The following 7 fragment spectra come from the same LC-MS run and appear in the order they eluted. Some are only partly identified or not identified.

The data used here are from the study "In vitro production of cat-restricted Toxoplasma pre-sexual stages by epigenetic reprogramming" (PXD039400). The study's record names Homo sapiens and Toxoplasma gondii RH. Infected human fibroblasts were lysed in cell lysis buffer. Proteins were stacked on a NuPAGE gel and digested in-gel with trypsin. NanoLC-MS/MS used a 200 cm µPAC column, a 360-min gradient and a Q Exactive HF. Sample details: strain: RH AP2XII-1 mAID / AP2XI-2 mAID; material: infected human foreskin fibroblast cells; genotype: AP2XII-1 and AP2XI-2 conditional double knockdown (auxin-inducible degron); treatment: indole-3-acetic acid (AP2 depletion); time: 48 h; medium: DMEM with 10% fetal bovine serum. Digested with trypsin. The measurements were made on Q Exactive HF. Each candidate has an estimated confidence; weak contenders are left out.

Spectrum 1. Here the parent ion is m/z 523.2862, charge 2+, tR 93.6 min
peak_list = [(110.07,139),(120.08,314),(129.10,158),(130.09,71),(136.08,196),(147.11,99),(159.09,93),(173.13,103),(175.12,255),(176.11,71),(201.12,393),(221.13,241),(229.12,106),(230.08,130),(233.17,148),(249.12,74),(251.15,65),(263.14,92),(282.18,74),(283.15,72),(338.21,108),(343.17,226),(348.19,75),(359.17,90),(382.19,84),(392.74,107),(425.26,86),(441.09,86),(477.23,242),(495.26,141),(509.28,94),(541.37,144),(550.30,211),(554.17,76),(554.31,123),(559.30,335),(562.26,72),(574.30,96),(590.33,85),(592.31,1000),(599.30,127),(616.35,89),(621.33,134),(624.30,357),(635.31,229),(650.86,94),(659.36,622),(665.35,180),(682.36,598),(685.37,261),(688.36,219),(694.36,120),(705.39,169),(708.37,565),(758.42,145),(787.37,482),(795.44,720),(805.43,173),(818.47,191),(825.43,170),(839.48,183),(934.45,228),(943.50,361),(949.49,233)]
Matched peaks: -
Top candidate: no peptide assigned

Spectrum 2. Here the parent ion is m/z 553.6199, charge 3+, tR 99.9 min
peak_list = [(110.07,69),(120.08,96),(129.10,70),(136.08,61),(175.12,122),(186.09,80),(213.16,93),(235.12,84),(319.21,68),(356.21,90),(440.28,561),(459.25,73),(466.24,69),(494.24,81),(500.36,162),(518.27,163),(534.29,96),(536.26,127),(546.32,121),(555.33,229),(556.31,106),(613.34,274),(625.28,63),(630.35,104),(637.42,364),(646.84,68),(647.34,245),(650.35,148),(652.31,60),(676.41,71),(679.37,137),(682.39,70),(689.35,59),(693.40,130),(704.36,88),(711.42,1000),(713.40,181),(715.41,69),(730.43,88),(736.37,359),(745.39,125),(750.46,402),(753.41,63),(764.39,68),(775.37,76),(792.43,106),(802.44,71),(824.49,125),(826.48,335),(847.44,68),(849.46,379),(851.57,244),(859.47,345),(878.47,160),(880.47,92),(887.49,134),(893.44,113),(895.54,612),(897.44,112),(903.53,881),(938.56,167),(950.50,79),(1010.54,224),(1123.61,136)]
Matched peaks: 110.07 imm. H, 120.08 imm. F, 129.10 y1-H2O, 546.32 y5, 693.40 y6, 764.39 y13 2+, 903.53 y8
Top candidate: MMIENHPLFVQTAK
Probability correct: 0.50

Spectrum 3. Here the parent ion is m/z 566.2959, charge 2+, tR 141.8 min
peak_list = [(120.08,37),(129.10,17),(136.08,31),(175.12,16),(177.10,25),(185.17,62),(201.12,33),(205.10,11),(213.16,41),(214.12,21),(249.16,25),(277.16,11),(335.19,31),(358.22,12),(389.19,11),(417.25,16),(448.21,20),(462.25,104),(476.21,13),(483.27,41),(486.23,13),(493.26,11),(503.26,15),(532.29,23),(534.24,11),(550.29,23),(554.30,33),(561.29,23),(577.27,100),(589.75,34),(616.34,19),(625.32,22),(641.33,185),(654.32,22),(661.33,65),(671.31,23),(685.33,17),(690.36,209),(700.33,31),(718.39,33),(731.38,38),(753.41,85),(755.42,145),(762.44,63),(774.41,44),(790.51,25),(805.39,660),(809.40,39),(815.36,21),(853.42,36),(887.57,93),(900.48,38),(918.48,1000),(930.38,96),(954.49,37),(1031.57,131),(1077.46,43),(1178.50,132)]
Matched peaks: 175.12 y1, 185.17 int. VI-CO, 213.16 int. VI, 214.12 b3, 462.25 y3, 577.27 y4, 690.36 y5, 805.39 y6, 918.48 y7
Top candidate: GGVIDLDWTR
Probability correct: 0.95
Formula: C50H78N14O16 | Calculated mass: 1130.5720 Da | Intensity explained: 52% | Taxon: Toxoplasma gondii | Stretches of unproven order: G1-V3, W8-T9
Likely interfering peptide: GFAFVTFDDHDSVDK, charge 3, m/z 567.26; its peaks: 205.10 b2, 700.33 y6, 815.36 y7, 930.38 y8, 1077.46 y9, 1178.50 y10

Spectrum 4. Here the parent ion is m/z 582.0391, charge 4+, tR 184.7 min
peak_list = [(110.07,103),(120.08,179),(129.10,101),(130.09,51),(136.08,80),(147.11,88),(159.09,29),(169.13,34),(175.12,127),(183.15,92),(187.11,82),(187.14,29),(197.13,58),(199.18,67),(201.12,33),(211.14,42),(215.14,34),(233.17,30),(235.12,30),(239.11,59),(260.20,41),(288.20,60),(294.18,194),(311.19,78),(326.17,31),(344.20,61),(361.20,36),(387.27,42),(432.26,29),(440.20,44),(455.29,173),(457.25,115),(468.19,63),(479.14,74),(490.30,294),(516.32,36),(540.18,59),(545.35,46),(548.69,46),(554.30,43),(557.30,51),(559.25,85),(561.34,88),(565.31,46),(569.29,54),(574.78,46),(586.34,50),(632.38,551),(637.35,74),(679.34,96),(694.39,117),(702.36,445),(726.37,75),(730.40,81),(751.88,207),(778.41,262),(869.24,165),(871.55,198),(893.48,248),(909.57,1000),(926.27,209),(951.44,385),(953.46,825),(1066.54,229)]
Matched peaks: -
Top candidate: unassigned

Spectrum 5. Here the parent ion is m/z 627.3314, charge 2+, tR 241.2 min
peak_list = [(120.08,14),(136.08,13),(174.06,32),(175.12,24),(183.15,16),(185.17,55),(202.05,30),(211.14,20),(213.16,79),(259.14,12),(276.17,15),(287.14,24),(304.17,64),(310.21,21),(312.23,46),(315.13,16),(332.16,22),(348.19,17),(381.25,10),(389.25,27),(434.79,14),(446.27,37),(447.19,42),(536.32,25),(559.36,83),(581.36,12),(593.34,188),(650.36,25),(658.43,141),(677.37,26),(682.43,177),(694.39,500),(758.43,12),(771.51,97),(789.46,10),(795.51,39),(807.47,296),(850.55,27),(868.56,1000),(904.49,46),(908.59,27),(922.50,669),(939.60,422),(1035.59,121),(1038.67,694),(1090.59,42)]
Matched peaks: -
Top candidate: no confident match
A peptide near this m/z would explain some peaks: LVVAPLVLSAIR, charge 2, m/z 625.91; its peaks: 175.12 y1, 213.16 b2, 312.23 b3, 446.27 y4, 559.36 y5, 658.43 y6, 771.51 y7, 868.56 y8, 939.60 y9, 1038.67 y10

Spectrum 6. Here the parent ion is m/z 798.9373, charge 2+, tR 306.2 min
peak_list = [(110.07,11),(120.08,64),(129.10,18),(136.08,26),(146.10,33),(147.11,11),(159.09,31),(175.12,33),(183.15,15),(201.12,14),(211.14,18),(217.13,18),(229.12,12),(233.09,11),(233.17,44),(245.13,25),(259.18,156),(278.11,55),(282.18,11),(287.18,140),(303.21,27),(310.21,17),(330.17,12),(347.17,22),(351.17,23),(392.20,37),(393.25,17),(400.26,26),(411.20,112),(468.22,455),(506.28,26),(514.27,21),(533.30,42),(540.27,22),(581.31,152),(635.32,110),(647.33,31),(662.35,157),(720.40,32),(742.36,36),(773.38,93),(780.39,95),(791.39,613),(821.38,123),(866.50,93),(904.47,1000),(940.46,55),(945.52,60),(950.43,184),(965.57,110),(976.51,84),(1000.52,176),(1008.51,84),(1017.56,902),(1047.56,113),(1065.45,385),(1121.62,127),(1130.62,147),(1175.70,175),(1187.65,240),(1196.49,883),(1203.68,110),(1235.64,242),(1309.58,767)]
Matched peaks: 110.07 imm. H, 201.12 b2, 904.47 y8, 1017.56 y9, 1175.70 b10
Top candidate: TVHELIRGLRM(+15.99)QGA
Probability correct: 0.30

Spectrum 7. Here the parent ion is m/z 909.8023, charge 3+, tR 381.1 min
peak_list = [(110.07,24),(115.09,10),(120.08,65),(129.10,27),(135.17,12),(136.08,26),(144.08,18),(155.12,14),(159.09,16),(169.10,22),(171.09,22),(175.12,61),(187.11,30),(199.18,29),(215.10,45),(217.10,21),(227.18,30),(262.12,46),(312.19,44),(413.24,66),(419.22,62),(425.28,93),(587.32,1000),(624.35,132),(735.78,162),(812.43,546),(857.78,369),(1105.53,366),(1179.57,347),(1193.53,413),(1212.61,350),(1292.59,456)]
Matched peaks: 110.07 imm. H, 120.08 imm. F, 159.09 imm. W, 175.12 y1, 187.11 a2, 199.18 int. LL-CO, 215.10 b2, 227.18 int. LL, 262.12 int. FN, 312.19 int. PTL, 413.24 int. TPTL, 425.28 int. PTLL, 587.32 y5, 1193.53 y10, 1292.59 y11
Top candidate: VDFNTPTLLIHALVASWM(+15.99)DPSLDR
Probability correct: 0.60